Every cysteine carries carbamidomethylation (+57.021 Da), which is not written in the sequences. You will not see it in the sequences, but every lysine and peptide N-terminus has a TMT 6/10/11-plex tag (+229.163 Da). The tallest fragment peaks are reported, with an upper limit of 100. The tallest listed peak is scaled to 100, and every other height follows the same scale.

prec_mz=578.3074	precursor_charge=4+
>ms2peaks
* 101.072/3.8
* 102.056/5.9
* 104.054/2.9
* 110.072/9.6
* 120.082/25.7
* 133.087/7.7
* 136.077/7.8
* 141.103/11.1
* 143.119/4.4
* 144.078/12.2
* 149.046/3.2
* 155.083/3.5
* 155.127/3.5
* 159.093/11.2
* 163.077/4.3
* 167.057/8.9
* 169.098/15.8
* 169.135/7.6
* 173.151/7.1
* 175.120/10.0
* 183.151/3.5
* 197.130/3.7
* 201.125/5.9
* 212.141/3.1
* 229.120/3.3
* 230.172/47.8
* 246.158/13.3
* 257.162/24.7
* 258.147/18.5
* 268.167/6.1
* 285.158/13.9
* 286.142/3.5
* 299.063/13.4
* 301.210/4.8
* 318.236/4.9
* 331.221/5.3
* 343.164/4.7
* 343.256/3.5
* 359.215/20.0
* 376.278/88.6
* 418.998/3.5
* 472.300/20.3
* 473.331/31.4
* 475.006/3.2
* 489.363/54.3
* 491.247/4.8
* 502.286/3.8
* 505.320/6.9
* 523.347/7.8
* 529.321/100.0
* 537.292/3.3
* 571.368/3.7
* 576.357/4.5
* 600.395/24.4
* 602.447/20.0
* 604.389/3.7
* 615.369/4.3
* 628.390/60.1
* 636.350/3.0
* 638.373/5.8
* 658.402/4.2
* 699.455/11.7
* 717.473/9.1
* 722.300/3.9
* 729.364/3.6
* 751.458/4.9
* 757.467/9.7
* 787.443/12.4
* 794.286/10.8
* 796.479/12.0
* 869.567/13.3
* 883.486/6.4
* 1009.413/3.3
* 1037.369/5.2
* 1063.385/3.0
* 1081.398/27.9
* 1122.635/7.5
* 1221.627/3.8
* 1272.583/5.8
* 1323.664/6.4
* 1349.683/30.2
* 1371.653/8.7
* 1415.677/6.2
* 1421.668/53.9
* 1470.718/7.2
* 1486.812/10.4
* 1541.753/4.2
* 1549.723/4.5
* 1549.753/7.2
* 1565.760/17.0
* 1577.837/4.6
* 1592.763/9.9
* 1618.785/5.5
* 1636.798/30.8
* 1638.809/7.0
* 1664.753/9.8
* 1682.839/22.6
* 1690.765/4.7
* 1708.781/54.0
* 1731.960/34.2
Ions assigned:
y1+: 376.278
y2+: 489.363
y3+: 602.447
y4+: 717.473
y11+: 1415.677
y14+: 1682.839
b1+: 359.215
b2+: 472.300
b3+: 529.321
b4+: 628.390
b6+: 796.479
b12+: 1421.668
b15+: 1708.781
b15-H2O+: 1690.765
a1+: 331.221
a4+: 600.395
PA-CO internal: 141.103
PA internal: 169.098
VP-CO internal: 169.135
VP internal: 197.130
DI-CO internal: 201.125
DI internal: 229.120
VPA internal: 268.167
imm(E): 102.056
tag ion: 230.172
Proposed peptide: ELGVPAVVGCGDATDILK and a calcium ion in place of two protons (+37.947 Da), position not fixed by the fragments (90%)
Organism: Cupriavidus necator
Neutral mass: 2309.200 Da

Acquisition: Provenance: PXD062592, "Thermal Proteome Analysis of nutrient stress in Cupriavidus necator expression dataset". The sample analysed here came from Cupriavidus necator H16. Recorded for this sample: strain: H16; material: cells. Protein digestion was performed with trypsin. Spectrometer: Q Exactive. Charge deconvolution was applied to those fragments whose charge was readable.